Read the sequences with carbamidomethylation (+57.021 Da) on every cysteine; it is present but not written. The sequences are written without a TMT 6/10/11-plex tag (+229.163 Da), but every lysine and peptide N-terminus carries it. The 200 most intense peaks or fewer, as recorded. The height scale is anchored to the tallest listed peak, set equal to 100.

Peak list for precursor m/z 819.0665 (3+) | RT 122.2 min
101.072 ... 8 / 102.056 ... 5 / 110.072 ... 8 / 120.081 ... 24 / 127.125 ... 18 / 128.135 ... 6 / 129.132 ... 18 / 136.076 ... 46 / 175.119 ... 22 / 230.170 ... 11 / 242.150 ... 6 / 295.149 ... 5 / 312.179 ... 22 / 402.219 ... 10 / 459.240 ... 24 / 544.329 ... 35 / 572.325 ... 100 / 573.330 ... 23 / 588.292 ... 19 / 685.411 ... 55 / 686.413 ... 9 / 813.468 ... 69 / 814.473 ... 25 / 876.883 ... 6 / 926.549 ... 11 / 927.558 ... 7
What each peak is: 175.119 = y1 | 312.179 = y2 | 588.292 = y4 | 402.219 = b2 | 459.240 = b3 | 572.325 = b4 | 685.411 = b5 | 813.468 = b6 | 926.549 = b7 | 295.149 = y2-NH3 | 544.329 = a4 | 242.150 = internal-IQ | 101.072 = immonium Q | 102.056 = immonium E | 110.072 = immonium H | 120.081 = immonium F | 136.076 = immonium Y | 230.170 = whole tag | 127.125 = tag reporter | 128.135 = tag reporter | 129.132 = tag reporter | 573.330 = b4 isotope | 686.413 = b5 isotope | 814.473 = b6 isotope | 927.558 = b7 isotope
Ranking:
1. GDGLIQLYENFLCDFEHR	0.99
Modified residues: only the fixed ones
Calculated monoisotopic mass: 2454.1841 Da
Backbone bonds with an ion: 9 of 17
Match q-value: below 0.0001
Taxon: Danio rerio
Neutral mass: 2454.178 Da
Stretches of unproven order: G1-D2, Y8-D14, F15-E16

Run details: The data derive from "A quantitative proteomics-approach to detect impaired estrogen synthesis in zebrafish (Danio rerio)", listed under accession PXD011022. Material from Danio rerio was analysed. Sample conditions: material: testis; time: 21 days exposure. The protease here was trypsin. Data were collected on Q Exactive.